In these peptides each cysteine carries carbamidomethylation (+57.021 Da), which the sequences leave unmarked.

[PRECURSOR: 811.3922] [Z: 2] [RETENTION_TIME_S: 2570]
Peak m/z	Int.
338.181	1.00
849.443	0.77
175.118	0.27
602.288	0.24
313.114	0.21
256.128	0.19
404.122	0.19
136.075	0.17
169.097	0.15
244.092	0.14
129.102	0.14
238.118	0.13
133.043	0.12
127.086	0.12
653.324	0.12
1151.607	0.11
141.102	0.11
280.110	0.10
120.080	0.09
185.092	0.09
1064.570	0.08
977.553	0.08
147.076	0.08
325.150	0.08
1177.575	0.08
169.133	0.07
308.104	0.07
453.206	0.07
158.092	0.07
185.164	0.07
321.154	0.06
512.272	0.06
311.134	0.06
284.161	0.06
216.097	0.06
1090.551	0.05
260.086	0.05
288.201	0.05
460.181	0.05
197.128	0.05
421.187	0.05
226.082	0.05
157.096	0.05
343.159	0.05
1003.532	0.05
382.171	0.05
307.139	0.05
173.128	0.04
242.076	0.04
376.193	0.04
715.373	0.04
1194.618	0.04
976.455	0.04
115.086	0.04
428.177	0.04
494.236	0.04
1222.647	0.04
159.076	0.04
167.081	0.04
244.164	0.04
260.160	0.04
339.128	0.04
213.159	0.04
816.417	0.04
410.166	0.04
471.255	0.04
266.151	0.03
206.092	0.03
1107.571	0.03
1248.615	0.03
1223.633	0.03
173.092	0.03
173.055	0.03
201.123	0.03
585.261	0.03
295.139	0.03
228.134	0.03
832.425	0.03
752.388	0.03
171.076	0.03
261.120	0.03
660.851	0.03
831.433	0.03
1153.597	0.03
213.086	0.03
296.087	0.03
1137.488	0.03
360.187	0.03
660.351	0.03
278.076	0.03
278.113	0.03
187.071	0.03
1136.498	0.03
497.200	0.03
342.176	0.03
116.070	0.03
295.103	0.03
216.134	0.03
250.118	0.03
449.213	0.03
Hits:
1. GDSPASSK(carb)PVSIDYR (confidence 85%)
Chemical formula: C68H108N20O26 | Calculated mass: 1620.7744 Da | Precursor error: -2.8 ppm | Bonds covered: 10 of 14 | Species: Vicugna pacos | Measured neutral mass: 1620.770 Da | Residues whose order the peaks leave open: G1-D2, P4-A5, S7-K8, S11-I12
Labelled peaks: 338.181 = y2, 849.443 = y7, 175.118 = y1, 256.128 = int(SPA), 136.075 = imm(Y), 169.097 = int(PA), 238.118 = int(SPA-H2O), 653.324 = y5, 141.102 = int(PA-CO), 185.092 = int(SP), 1177.575 = y10-NH3, 169.133 = int(PV-CO), 453.206 = y3, 158.092 = y1-NH3, 321.154 = y2-NH3, 512.272 = int(PVSID), 284.161 = int(PVS), 1090.551 = y9-NH3, 260.086 = b3, 197.128 = int(PV), 157.096 = int(SP-CO), 343.159 = int(SPAS), 173.128 = int(SI-CO), 242.076 = b3-H2O, 1194.618 = y10, 428.177 = b5, 159.076 = int(AS), 167.081 = int(SP-H2O), 339.128 = b4-H2O, 410.166 = b5-H2O, 266.151 = int(PVS-H2O), 1107.571 = y9, 1248.615 = y11-NH3, 173.055 = b2, 201.123 = int(SI), 832.425 = y7-NH3, 752.388 = y6, 831.433 = y7-H2O, 497.200 = b6-H2O

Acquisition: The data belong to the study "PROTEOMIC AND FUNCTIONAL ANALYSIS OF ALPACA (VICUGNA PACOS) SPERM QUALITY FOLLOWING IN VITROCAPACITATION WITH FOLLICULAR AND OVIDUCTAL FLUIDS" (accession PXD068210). This one is from Vicugna pacos. Conditions of this sample: material: follicular fluid; time: preovulatory (7-9 mm follicles). The peptides come from proteins digested with trypsin. The measurements used Q Exactive as the mass spectrometer and HCD for fragmentation.